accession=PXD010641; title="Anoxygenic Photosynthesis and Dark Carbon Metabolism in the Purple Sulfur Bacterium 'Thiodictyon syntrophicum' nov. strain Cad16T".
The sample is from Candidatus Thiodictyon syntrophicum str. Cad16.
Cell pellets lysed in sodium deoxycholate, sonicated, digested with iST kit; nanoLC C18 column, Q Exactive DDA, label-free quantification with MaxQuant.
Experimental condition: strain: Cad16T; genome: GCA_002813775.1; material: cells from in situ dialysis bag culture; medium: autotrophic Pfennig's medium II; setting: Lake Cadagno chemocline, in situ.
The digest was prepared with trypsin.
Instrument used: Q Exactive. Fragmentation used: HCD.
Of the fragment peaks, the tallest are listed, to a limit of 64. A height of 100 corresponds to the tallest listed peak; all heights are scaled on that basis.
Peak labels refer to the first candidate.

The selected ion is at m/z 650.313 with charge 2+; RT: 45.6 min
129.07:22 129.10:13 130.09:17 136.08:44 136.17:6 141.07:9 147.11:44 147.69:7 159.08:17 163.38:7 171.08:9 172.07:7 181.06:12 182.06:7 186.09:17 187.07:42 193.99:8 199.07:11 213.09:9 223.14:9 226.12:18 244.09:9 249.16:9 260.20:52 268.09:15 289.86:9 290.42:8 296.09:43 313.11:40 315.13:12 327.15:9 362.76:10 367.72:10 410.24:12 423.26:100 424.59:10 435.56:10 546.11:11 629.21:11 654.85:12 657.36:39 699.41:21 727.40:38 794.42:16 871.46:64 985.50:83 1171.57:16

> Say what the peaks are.
147.11 y1
260.20 y2
423.26 y3
699.41 y5
871.46 y7
985.50 y8
1171.57 y10
129.07 b2
186.09 b3
315.13 b4
129.10 y1-H2O
130.09 y1-NH3
159.08 internal GE-CO
172.07 internal NG
187.07 internal GE
244.09 internal EN
136.08 immonium Y

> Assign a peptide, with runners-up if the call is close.
GAGENGDYIYLK - very high, 99%